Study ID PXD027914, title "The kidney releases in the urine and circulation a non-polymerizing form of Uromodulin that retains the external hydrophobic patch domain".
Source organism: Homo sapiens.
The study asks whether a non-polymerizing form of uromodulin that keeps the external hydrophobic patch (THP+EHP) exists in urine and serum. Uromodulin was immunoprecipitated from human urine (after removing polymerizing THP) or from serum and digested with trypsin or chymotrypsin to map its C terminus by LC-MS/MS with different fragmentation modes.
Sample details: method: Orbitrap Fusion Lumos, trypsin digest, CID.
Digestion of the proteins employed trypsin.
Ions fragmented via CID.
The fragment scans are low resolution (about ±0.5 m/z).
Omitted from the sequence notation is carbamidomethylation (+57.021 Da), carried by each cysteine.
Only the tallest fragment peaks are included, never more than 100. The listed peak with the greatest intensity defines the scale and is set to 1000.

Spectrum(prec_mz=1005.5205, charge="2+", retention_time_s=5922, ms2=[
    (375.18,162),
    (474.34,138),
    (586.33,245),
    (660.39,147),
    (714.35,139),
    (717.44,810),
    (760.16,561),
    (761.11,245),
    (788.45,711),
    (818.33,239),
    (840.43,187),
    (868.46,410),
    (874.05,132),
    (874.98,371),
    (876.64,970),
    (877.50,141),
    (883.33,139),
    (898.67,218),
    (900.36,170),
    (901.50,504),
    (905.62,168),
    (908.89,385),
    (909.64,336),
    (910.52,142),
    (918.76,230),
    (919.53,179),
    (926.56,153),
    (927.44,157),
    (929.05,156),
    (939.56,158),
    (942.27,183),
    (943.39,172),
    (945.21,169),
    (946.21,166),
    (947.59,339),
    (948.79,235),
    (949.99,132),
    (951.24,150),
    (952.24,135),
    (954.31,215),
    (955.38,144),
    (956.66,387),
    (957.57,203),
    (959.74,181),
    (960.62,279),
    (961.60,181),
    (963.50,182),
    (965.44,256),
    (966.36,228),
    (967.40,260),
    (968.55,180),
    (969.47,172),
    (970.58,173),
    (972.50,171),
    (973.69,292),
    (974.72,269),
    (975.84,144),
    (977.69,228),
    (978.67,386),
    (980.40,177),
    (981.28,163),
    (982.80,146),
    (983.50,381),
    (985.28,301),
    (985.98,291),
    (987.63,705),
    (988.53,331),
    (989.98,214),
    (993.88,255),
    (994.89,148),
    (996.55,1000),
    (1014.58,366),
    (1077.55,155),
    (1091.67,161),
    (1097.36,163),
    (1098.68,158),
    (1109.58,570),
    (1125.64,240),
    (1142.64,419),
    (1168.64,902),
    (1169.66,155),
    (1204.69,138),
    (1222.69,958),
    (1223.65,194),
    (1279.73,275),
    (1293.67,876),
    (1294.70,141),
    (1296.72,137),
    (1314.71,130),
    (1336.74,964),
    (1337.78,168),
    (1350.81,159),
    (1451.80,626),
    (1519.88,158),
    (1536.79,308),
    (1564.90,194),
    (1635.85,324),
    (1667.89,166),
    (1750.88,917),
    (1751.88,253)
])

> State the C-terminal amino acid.
The residue is lysine (K).

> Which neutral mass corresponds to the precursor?
It is 2009.026 Da, since (m/z − 1.00728) × 2 gives that value.

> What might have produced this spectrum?
1. TCLALDGHQLLAGGEVDLK	0.99

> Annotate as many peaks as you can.
b3+ or y3+ (375.18), y4+ (474.34), y5-NH3+ (586.33), y6+ (660.39), y7+ (717.44), y8+ (788.45), a8+ (840.43), b8+ (868.46), y17++ (874.98), y9+ (901.50), precursor-H2O++ (996.55), y10+ (1014.58), b10+ (1109.58), y11-NH3+ (1125.64), y11+ (1142.64), b11-H2O+ (1204.69), b11+ (1222.69), b11+ 13C (1223.65), y12+ (1279.73), b12+ (1293.67), b12+ 13C (1294.70), y13+ (1336.74), y13+ 13C (1337.78), b13+ (1350.81), y14+ (1451.80), b15+ (1536.79), y15+ (1564.90), y16+ or b16+ (1635.85), b17+ (1750.88), b17+ 13C (1751.88)

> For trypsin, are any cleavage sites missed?
Missed sites: 0.

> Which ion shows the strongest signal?
The peak at m/z 996.55 is the ion precursor-H2O++, which here means the whole peptide after loss of water.